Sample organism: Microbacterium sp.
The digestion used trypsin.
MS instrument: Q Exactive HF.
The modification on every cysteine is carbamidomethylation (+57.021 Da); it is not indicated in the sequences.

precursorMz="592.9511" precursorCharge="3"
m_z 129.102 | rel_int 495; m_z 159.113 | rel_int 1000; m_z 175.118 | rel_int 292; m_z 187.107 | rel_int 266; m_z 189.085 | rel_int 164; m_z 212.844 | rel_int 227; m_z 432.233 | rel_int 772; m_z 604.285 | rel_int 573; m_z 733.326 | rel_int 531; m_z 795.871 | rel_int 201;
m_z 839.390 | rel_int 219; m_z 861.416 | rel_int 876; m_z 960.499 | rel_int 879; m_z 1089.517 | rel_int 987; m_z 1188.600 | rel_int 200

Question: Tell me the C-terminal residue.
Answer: R, arginine.

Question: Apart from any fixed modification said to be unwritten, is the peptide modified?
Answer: None to report.

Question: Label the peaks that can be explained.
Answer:
- 159.113: a2
- 175.118: y1
- 187.107: b2
- 432.233: y3
- 604.285: y5
- 733.326: y6
- 795.871: y14 2+
- 839.390: y15 2+
- 861.416: y7
- 960.499: y8
- 1089.517: y9
- 1188.600: y10

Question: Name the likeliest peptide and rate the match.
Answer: VSEDGTVEVKEGDAWR
Estimated confidence: 99%

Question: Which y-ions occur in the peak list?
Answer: y1, y3, y5, y6, y7, y8, y9, y10, y14 and y15.

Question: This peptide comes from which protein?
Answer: DUF349 domain-containing protein (PWF71_08000, A0AAJ6ARF9, Microbacterium maritypicum), residues 52 to 67 (shared; other genes: 2).

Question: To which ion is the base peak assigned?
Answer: Assignment for m/z 159.113: a2, i.e. the first 2 residues (VS), charge 1+, minus CO.